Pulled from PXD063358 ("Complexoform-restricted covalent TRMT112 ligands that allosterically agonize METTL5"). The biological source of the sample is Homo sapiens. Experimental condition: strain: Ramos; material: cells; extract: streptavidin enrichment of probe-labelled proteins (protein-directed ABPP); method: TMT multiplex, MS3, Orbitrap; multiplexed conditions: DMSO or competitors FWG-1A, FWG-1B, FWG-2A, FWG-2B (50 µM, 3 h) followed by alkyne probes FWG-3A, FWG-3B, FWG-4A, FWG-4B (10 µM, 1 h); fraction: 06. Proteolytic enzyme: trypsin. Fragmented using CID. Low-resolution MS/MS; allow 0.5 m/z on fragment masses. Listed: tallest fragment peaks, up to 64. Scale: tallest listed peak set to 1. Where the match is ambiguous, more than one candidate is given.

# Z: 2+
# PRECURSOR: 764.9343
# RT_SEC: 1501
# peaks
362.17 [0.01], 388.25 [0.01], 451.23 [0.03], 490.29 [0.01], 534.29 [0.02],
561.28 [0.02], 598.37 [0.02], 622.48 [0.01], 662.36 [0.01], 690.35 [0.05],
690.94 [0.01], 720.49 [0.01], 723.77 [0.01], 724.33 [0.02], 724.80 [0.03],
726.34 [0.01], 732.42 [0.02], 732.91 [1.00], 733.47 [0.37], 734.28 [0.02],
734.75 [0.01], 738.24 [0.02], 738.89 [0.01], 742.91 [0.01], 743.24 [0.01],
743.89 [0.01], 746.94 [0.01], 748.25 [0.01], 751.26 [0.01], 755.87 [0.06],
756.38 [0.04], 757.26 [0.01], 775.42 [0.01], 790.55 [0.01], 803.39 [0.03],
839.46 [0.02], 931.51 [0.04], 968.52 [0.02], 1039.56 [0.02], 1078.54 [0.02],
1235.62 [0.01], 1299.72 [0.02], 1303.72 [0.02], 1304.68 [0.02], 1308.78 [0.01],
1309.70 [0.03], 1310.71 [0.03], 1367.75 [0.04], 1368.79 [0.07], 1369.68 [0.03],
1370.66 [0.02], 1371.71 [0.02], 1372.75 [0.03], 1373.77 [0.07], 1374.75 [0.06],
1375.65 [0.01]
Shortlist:
1. [TMTpro]-GQAELQM[Oxidation]K[TMTpro] | 90%
Elemental formula: C53[13C]14H115N13[15N]4O20S | Precursor error: -2.3 ppm | Explained intensity: 9% | Backbone bonds with an ion: 4 of 7 | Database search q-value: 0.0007 | Source protein: Nesprin-2 (SYNE2, Q8WXH0) | Residues: 2684-2691 | Protein's organism: Homo sapiens | Observed mass: 1527.854 Da
Fragment annotation: 451.23 y1+, 598.37 y2+, 690.35 b4+, 755.87 prec-H2O++, 803.39 b5+, 931.51 b6+